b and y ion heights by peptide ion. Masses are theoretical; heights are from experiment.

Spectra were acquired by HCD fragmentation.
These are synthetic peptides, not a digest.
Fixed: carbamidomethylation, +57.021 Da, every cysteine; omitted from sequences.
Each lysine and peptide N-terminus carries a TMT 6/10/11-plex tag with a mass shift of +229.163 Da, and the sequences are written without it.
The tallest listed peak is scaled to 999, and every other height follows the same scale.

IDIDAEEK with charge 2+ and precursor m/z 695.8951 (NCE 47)
- 343.254 | 310 <b1>
- 376.276 | 320 <y1>
- 458.281 | 999 <b2>
- 505.318 | 150 <y2>
- 571.365 | 60 <b3>
- 634.361 | 50 <y3>
- 686.392 | 340 <b4>
- 705.398 | 110 <y4>
- 757.429 | 60 <b5>
- 820.425 | 30 <y5>
- 886.472 | 30 <b6>
- 933.509 | 20 <y6>
- 1048.536 | 10 <y7>

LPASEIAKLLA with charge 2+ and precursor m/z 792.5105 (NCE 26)
- 343.254 | 669 <b1>
- 511.344 | 20 <b3>
- 598.376 | 20 <b4>
- 621.387 | 90 <y10++>
- 634.903 | 110 <b8++>
- 673.481 | 30 <y4>
- 691.445 | 300 <b9++>
- 727.419 | 40 <b5>
- 744.518 | 40 <y5>
- 747.987 | 529 <b10++>
- 840.503 | 30 <b6>
- 857.602 | 60 <y6>
- 911.540 | 30 <b7>
- 986.645 | 20 <y7>
- 1073.677 | 40 <y8>
- 1241.767 | 999 <y10>

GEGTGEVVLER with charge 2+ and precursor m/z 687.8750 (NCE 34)
- 175.119 | 999 <y1>
- 287.192 | 110 <b1>
- 304.162 | 70 <y2>
- 401.227 | 50 <y7++>
- 416.234 | 250 <b2>
- 417.246 | 120 <y3>
- 473.256 | 50 <b3>
- 480.261 | 50 <y9++>
- 516.314 | 60 <y4>
- 574.303 | 100 <b4>
- 615.382 | 220 <y5>
- 631.325 | 70 <b5>
- 744.425 | 20 <y6>
- 760.367 | 539 <b6>
- 801.446 | 60 <y7>
- 859.436 | 430 <b7>
- 902.494 | 40 <y8>
- 958.504 | 340 <b8>
- 959.516 | 370 <y9>
- 1071.588 | 120 <b9>
- 1088.558 | 40 <y10>
- 1200.631 | 190 <b10>

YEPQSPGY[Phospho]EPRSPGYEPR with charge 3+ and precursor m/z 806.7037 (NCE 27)
- 272.172 | 50 <y2>
- 522.276 | 10 <b2>
- 529.773 | 20 <y9++>
- 807.364 | 999 <b11++>
- 948.917 | 10 <y16++>
- 1073.970 | 40 <b16++>

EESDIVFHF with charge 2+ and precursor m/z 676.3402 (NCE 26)
- 303.145 | 639 <y2>
- 359.213 | 20 <b1>
- 450.214 | 240 <y3>
- 488.255 | 30 <b2>
- 549.282 | 40 <y4>
- 575.287 | 10 <b3>
- 593.801 | 539 <b8++>
- 662.366 | 80 <y5>
- 690.314 | 330 <b4>
- 803.398 | 370 <b5>
- 902.467 | 799 <b6>
- 1049.535 | 999 <b7>

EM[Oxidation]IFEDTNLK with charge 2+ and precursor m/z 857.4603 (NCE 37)
- 359.213 | 969 <b1>
- 376.276 | 999 <y1>
- 489.360 | 360 <y2>
- 506.248 | 260 <b2>
- 603.403 | 330 <y3>
- 619.332 | 100 <b3>
- 704.450 | 819 <y4>
- 766.401 | 50 <b4>
- 819.477 | 290 <y5>
- 895.443 | 40 <b5>
- 948.520 | 260 <y6>
- 1010.470 | 90 <b6>
- 1095.588 | 380 <y7>
- 1111.518 | 20 <b7>
- 1208.672 | 130 <y8>
- 1225.561 | 30 <b8>
- 1338.645 | 20 <b9>

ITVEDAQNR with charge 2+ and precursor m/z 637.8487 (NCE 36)
- 175.119 | 230 <y1>
- 289.162 | 50 <y2>
- 343.254 | 260 <b1>
- 417.220 | 30 <y3>
- 444.302 | 220 <b2>
- 488.258 | 999 <y4>
- 543.370 | 190 <b3>
- 603.284 | 180 <y5>
- 672.413 | 170 <b4>
- 732.327 | 80 <y6>
- 787.440 | 789 <b5>
- 831.396 | 90 <y7>
- 858.477 | 190 <b6>
- 932.443 | 420 <y8>
- 986.536 | 90 <b7>

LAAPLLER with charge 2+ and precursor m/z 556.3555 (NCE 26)
- 175.119 | 999 <y1>
- 304.162 | 40 <y2>
- 343.254 | 440 <b1>
- 414.291 | 230 <b2>
- 417.246 | 20 <y3>
- 485.328 | 470 <b3>
- 582.381 | 20 <b4>
- 627.382 | 190 <y5>
- 695.465 | 460 <b5>
- 698.420 | 170 <y6>
- 769.457 | 609 <y7>
- 808.549 | 360 <b6>
- 937.592 | 659 <b7>